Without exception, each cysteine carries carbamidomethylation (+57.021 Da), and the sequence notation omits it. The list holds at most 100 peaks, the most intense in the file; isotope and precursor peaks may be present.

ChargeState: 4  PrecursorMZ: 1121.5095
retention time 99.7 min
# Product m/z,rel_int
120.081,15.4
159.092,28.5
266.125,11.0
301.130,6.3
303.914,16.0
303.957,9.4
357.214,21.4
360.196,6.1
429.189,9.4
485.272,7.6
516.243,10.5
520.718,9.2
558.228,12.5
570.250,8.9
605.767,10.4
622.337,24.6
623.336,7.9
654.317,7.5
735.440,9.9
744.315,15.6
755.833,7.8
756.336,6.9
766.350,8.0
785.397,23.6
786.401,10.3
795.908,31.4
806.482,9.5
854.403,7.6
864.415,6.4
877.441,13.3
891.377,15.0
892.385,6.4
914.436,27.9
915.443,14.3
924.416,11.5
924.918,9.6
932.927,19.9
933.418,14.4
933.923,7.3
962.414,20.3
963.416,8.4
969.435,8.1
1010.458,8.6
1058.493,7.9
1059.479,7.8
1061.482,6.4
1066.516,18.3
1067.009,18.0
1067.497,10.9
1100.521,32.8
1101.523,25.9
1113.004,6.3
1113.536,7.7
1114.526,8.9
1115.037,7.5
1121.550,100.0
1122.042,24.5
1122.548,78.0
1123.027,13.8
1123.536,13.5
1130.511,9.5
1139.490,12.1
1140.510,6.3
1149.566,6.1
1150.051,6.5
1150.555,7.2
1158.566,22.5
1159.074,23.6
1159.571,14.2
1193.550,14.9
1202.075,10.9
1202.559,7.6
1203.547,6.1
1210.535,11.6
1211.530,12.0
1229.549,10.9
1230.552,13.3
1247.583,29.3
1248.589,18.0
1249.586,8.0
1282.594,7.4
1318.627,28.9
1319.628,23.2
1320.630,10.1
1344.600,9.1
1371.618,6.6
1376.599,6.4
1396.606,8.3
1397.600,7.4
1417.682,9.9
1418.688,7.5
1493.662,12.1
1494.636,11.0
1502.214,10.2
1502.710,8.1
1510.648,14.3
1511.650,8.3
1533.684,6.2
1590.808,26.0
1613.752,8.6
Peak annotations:
120.081	imm. F
159.092	imm. W
266.125	internal HQ
301.130	internal WN
357.214	y(4)
429.189	internal YHQ
485.272	y(5)
520.718	b(9)²⁺
558.228	internal EYHQ
570.250	b(10)²⁺
605.767	b(11)²⁺
622.337	y(6)
623.336	y(6) 13C
755.833	b(13)²⁺
756.336	b(13)²⁺ 13C
766.350	b(7)
785.397	y(7)
786.401	y(7) 13C
914.436	y(8)
915.443	y(8) 13C
924.416	b(16)-NH3²⁺
924.918	b(16)-NH3²⁺ 13C
932.927	b(16)²⁺
1066.516	b(19)²⁺
1067.009	b(19)²⁺ 13C
1100.521	y(9)
1101.523	y(9) 13C
1114.526	b(20)-NH3²⁺
1115.037	b(20)-NH3²⁺ 13C
1139.490	b(10)
1149.566	b(21)-H2O²⁺
1150.051	b(21)-NH3²⁺
1150.555	b(21)-NH3²⁺ 13C
1158.566	b(21)²⁺
1159.074	b(21)²⁺ 13C
1159.571	b(21)²⁺ 13C2
1193.550	b(22)-NH3²⁺
1202.075	b(22)²⁺
1210.535	b(11)
1211.530	b(11) 13C
1230.552	y(10)-NH3
1247.583	y(10)
1248.589	y(10) 13C
1249.586	y(10) 13C2
1318.627	y(11)
1319.628	y(11) 13C
1320.630	y(11) 13C2
1396.606	b(12)
1397.600	b(12) 13C
1417.682	y(12)
1418.688	y(12) 13C
1510.648	b(13)
1511.650	b(13) 13C
1533.684	b(28)²⁺
Top hit: QAHSQDVNCVAWNPKEPGLLASCSDDGEVAFWEYHQPAGL, 0.90
Precursor error: +0.4 ppm
Share of listed intensity explained: 54%
Cleavages seen: 19 of 39
Protein: Probable cytosolic iron-sulfur protein assembly protein CIAO1 (Ciao1, Q99KN2)
Protein positions: 300-339

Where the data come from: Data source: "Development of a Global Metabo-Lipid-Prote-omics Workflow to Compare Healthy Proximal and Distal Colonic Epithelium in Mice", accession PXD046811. This sample is of Mus musculus origin. Conditions of this sample: genotype: wild type; health: healthy. Peptides were produced with trypsin as the protease. Measured on Q Exactive HF-X (HCD).